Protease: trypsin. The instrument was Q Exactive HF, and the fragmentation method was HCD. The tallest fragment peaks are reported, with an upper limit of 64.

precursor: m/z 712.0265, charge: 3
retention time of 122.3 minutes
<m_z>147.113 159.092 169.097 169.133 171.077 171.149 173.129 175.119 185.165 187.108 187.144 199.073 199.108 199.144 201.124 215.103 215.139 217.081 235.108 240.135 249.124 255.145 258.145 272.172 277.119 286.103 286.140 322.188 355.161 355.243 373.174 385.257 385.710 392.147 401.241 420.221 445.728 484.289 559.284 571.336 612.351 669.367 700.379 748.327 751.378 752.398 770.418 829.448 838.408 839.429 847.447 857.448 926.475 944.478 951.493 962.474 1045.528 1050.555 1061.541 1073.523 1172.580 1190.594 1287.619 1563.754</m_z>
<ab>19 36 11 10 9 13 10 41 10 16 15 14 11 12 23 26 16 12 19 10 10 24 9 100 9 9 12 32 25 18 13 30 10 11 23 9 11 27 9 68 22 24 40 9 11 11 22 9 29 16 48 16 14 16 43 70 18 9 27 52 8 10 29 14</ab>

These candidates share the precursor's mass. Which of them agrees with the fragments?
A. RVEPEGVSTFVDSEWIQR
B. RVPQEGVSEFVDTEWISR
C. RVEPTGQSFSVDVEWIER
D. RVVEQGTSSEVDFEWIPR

D.

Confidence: 99%
Ions assigned: 159.092 [immonium W] | 171.149 [internal VV-CO] | 175.119 [y1] | 187.108 [internal VD-CO] | 199.073 [internal SE-H2O] | 199.144 [internal VV] | 215.103 [internal VD] | 217.081 [internal SE] | 249.124 [internal FE-CO] | 255.145 [y2-NH3] | 272.172 [y2] | 277.119 [internal FE] | 355.243 [b3] | 385.257 [y3] | 385.710 [b7(2+)] | 392.147 [internal DFE] | 420.221 [b8-H2O(2+)] | 484.289 [b4] | 571.336 [y4] | 612.351 [b5] | 669.367 [b6] | 700.379 [y5] | 770.418 [b7] | 829.448 [a8] | 847.447 [y6] | 857.448 [b8] | 926.475 [b9-H2O] | 944.478 [b9] | 962.474 [y7] | 1045.528 [a10] | 1061.541 [y8] | 1073.523 [b10] | 1190.594 [y9] | 1287.619 [b12]